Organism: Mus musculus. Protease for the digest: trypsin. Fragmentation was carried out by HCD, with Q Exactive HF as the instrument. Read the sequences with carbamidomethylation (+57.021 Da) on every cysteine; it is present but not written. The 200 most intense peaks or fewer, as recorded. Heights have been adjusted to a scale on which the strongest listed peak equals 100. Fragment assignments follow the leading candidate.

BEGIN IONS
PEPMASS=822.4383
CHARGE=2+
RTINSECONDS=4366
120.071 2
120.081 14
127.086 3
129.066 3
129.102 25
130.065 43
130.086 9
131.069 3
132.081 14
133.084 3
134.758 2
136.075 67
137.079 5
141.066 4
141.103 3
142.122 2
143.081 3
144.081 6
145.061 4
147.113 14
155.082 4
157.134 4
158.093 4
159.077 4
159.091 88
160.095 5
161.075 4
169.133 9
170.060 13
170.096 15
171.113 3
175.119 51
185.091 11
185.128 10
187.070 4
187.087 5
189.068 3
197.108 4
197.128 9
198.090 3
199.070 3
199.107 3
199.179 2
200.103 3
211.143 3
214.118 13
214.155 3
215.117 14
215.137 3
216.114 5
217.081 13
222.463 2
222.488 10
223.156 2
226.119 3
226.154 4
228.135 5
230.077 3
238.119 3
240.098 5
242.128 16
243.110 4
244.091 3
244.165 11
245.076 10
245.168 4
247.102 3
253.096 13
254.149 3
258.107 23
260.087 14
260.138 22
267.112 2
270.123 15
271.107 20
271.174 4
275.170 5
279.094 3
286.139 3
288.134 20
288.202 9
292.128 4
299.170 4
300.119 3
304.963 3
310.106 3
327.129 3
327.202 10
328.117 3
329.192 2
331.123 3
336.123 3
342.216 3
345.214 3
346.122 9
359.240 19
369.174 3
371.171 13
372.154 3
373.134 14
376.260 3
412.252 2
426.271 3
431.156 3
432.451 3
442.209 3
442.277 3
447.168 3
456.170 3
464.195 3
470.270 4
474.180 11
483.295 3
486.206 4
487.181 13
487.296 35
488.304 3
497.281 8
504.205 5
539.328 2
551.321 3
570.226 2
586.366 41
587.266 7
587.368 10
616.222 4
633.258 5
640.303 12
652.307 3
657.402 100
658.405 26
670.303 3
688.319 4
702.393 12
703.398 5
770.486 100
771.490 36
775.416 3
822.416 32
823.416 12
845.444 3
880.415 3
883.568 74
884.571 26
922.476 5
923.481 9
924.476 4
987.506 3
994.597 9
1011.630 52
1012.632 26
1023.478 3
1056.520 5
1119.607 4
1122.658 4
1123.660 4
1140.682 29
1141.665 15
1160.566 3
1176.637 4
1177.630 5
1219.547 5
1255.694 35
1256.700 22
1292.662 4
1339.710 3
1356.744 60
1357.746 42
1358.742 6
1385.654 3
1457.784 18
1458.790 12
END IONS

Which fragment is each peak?
157.134 int. LA-CO | 158.093 y1-NH3 | 159.091 W immonium | 160.095 W immonium+i | 171.113 int. AV | 175.119 y1 | 185.128 int. LA | 199.070 int. TD-H2O | 200.103 int. QA | 217.081 int. TD | 228.135 int. VQ | 240.098 int. EQ-H2O | 245.076 int. DE | 258.107 int. EQ | 260.138 a2 | 270.123 b2-H2O | 271.174 y2-NH3 | 288.134 b2 | 288.202 y2 | 299.170 int. AVQ | 342.216 y3-NH3 | 346.122 int. TDE | 359.240 y3 | 371.171 b3-H2O | 373.134 int. DEQ | 412.252 int. LAVQ | 426.271 int. QLLA | 447.168 int. TTDE | 470.270 y4-NH3 | 474.180 int. TDEQ | 487.296 y4 | 488.304 y4+i | 504.205 b4 | 586.366 y5 | 587.368 y5+i | 633.258 b5 | 657.402 y6 | 658.405 y6+i | 770.486 y7 | 771.490 y7+i | 883.568 y8 | 884.571 y8+i | 994.597 y9-NH3 | 1011.630 y9 | 1012.632 y9+i | 1122.658 y10-H2O | 1123.660 y10-H2O+i | 1140.682 y10 | 1255.694 y11 | 1256.700 y11+i | 1339.710 y12-NH3 | 1356.744 y12 | 1357.746 y12+i | 1358.742 y12+2i | 1457.784 y13 | 1458.790 y13+i

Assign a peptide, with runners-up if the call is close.
WTTDEQLLAVQAIR, probability 99%